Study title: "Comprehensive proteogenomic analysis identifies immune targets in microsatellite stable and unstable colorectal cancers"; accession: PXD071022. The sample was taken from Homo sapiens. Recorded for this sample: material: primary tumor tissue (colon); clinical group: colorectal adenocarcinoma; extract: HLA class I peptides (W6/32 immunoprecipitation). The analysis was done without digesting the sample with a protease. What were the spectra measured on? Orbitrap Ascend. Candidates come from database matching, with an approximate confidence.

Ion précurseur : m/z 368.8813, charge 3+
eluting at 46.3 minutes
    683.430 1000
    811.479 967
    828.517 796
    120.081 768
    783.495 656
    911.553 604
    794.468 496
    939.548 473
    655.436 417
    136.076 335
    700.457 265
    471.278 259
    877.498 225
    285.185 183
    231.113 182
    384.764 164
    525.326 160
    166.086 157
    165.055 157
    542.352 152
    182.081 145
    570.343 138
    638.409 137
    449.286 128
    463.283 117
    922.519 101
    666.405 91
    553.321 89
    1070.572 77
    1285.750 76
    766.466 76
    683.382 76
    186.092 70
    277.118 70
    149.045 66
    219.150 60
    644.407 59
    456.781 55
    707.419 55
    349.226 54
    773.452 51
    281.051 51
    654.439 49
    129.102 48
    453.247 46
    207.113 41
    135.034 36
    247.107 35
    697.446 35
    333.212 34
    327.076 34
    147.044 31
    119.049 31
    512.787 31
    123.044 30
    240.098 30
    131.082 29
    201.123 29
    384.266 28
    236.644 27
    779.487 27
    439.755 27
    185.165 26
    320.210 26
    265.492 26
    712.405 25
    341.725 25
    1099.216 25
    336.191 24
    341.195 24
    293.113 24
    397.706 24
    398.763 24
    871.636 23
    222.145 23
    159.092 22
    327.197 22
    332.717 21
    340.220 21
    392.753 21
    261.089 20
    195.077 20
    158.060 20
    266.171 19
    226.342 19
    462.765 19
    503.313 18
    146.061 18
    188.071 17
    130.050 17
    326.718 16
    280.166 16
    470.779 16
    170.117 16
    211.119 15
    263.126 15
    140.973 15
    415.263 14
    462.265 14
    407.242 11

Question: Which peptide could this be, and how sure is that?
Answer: {"SARRVLQQF": "confident, 98%"}

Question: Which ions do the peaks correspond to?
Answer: 120.08 -> Imm-F, 131.08 -> a2, 166.09 -> y1, 277.12 -> y2-NH3, 333.21 -> b6-H2O++, 471.28 -> b4, 542.35 -> a5, 553.32 -> b5-NH3, 570.34 -> b5, 655.44 -> a6, 666.41 -> b6-NH3, 683.43 -> b6, 783.50 -> a7, 794.47 -> b7-NH3, 811.48 -> b7, 911.55 -> a8, 922.52 -> b8-NH3, 939.55 -> b8

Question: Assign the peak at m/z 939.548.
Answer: m/z 939.548: b8, the first 8 residues (SARRVLQQ), charge 1+.

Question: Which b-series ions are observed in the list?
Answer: b4, b5, b6, b7 and b8.